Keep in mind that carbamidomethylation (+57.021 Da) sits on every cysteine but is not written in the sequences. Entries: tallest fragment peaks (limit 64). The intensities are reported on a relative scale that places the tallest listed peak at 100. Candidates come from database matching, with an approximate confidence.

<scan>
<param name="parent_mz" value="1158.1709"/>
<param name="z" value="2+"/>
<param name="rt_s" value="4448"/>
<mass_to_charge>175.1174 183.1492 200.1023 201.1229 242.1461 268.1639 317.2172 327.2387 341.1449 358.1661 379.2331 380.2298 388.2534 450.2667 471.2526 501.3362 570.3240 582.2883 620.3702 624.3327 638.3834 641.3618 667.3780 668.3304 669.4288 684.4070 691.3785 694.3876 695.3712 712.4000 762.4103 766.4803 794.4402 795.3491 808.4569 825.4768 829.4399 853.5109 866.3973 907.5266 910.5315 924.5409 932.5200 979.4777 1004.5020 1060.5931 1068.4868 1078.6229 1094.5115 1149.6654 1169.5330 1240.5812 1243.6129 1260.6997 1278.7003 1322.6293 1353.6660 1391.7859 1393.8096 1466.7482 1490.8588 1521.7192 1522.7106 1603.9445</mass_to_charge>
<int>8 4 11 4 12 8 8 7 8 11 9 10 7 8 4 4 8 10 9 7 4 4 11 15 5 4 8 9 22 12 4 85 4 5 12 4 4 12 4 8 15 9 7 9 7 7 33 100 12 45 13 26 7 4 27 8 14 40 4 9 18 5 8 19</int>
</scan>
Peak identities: 317.2172 y3, 388.2534 y4, 501.3362 y5, 669.4288 y7, 766.4803 y8, 853.5109 y9, 910.5315 y10, 1078.6229 y12, 1149.6654 y13, 1278.7003 y14, 1391.7859 y15, 1490.8588 y16, 1603.9445 y17, 242.1461 b3, 712.4000 b8, 825.4768 b9, 924.5409 b10, 1260.6997 y14-H2O, 694.3876 b8-H2O, 695.3712 b8-NH3, 808.4569 b9-NH3, 907.5266 b10-NH3, 379.2331 int PPAL, 450.2667 int PPALA
Peptide: ALGINSGVLVLEAPAGSPPALAGLK - 99%
Molecular formula: C105H179N27O31
Precursor error: +0.5 ppm
Matched intensity: 59%
Precursor neutral mass: 2314.327 Da

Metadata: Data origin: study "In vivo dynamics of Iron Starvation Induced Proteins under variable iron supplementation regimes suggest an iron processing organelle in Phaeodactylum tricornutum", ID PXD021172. Sample organism: Phaeodactylum tricornutum. The proteins had been digested by trypsin. Data were collected on Q Exactive Plus.